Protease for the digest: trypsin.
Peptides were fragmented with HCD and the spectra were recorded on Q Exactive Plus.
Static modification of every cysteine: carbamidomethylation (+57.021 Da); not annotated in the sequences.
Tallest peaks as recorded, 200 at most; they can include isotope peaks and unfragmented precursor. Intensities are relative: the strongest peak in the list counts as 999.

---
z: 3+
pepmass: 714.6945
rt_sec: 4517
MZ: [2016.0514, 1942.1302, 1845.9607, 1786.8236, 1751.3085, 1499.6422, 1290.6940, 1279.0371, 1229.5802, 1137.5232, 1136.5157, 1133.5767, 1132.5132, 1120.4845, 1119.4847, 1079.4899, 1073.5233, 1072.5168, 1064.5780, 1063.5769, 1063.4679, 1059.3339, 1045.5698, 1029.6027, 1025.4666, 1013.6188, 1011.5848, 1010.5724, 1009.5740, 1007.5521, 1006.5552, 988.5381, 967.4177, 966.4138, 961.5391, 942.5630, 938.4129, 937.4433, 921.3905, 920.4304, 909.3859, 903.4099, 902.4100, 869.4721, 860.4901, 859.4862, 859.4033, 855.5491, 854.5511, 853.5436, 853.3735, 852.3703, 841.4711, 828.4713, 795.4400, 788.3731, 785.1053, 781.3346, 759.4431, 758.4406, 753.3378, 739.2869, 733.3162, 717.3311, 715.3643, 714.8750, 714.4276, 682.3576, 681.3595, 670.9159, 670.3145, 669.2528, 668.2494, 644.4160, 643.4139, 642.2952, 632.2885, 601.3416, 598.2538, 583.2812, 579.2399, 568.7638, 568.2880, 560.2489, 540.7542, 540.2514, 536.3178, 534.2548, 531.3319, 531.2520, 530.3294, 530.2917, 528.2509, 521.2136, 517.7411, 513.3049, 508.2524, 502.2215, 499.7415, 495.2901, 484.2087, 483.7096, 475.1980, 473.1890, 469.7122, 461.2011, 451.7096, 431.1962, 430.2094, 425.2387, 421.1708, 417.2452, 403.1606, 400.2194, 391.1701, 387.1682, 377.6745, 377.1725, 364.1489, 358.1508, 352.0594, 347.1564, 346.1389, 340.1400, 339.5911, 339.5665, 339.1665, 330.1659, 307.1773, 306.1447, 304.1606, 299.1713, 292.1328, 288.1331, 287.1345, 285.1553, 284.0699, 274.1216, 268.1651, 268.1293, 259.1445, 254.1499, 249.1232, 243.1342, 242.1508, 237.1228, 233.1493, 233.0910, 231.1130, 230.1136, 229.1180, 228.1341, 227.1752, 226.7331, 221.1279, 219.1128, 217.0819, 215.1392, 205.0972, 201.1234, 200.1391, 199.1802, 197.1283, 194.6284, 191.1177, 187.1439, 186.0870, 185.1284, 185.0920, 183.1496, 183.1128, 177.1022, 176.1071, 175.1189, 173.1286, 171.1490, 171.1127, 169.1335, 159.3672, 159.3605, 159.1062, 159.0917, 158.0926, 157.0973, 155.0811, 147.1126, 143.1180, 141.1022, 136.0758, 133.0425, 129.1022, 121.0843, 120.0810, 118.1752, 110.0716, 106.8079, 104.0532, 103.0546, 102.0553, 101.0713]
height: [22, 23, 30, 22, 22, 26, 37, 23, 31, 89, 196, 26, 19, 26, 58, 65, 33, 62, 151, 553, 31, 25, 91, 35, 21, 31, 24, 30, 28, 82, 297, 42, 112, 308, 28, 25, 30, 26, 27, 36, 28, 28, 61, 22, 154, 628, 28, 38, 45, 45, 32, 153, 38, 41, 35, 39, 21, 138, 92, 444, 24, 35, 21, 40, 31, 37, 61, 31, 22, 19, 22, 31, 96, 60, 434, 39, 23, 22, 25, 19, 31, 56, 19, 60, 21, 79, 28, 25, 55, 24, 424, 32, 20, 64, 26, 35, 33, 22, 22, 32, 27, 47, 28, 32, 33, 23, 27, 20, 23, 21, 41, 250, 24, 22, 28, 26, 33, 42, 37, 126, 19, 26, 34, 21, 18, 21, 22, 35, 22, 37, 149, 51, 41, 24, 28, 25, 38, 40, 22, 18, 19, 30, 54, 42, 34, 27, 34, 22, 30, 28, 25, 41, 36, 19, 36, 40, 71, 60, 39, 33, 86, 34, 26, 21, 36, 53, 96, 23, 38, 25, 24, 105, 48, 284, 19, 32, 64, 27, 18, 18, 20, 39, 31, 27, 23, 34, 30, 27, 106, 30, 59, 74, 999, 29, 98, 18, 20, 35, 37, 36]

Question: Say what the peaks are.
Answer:
175.1189,y1
304.1606,y2
417.2452,y3
530.3294,y4
643.4139,y5
758.4406,y6
859.4862,y7
1006.5552,y8
1063.5769,y9
1290.6940,y11
358.1508,b3
521.2136,b4
668.2494,b5
781.3346,b6
391.1701,b6(2+)
852.3703,b7
966.4138,b8
483.7096,b8(2+)
1079.4899,b9
540.2514,b9(2+)
1136.5157,b10
568.7638,b10(2+)
642.2952,b11(2+)
158.0926,y1-NH3
287.1345,y2-NH3
400.2194,y3-NH3
513.3049,y4-NH3
841.4711,y7-H2O
988.5381,y8-H2O
1045.5698,y9-H2O
340.1400,b3-H2O
717.3311,b6-CH4SO
788.3731,b7-CH4SO
902.4100,b8-CH4SO
475.1980,b8-NH3(2+)
531.2520,b9-H2O(2+)
1072.5168,b10-CH4SO
1119.4847,b10-NH3
560.2489,b10-NH3(2+)
753.3378,a6
938.4129,a8
143.1180,int. LG-CO
171.1127,int. LG
177.1022,int. GF-CO
185.1284,int. LA
186.0870,int. AN
199.1802,int. IL-CO
200.1391,int. NL-CO
201.1234,int. DI-CO
205.0972,int. GF
215.1392,int. LE-CO
217.0819,int. TD
221.1279,int. FT-CO
227.1752,int. IL
228.1341,int. NL
229.1180,int. DI
231.1130,int. FT-H2O
243.1342,int. LE
249.1232,int. FT
285.1553,int. NLG
288.1331,int. GFT-H2O
299.1713,int. LAN
306.1447,int. GFT
330.1659,int. TDI
346.1389,int. FTD-H2O
364.1489,int. FTD
421.1708,int. GFTD
102.0553,imm E
104.0532,imm M
110.0716,imm H
120.0810,imm F
136.0758,imm Y
121.0843,imm F iso1
484.2087,b8(2+) iso1
531.3319,y4 iso1
540.7542,b9(2+) iso1
644.4160,y5 iso1
669.2528,b5 iso1
759.4431,y6 iso1
853.3735,b7 iso1
860.4901,y7 iso1
903.4099,b8-CH4SO iso1
967.4177,b8 iso1
1007.5521,y8 iso1
1064.5780,y9 iso1
1073.5233,b10-CH4SO iso1
1120.4845,b10-NH3 iso1
1137.5232,b10 iso1

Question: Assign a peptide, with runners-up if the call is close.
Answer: GYHYM(ox)LANLGFTDILLER, near certain, 99%